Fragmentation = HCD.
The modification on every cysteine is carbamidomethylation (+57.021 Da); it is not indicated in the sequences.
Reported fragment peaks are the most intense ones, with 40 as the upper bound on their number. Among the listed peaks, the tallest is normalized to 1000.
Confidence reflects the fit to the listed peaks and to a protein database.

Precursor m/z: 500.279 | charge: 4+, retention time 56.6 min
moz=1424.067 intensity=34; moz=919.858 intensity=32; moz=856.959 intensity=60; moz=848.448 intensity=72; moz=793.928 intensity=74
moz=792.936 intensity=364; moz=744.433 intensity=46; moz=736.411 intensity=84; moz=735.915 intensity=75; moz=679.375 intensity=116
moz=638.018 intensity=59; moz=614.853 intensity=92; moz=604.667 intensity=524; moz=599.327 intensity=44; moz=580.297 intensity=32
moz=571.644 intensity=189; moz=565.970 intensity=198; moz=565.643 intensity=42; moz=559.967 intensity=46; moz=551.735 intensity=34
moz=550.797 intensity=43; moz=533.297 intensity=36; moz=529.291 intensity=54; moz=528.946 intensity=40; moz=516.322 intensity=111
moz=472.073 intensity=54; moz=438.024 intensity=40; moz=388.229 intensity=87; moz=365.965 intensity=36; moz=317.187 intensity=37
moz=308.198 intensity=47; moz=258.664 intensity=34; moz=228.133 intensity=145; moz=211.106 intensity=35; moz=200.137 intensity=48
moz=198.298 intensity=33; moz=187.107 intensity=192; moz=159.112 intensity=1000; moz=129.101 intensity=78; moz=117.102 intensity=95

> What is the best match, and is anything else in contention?
SVVQNLEKDLQEVKAAAR - 99%

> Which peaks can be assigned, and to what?
388.229: y(4), 516.322: y(5) +K, 258.664: y(5)^2, 308.198: y(6)^2 +V, 744.433: y(7) +E, 550.797: y(10)^2 +DLQ, 614.853: y(11)^2 +K, 679.375: y(12)^2 +E, 735.915: y(13)^2 +L, 792.936: y(14)^2 +N, 856.959: y(15)^2 +Q, 571.644: y(15)^3, 604.667: y(16)^3 +V, 187.107: b(2) +SV, 848.448: y(15)-NH3^2, 159.112: a(2), 200.137: internal KA, 228.133: internal VQ, 736.411: y(13)^2 isotope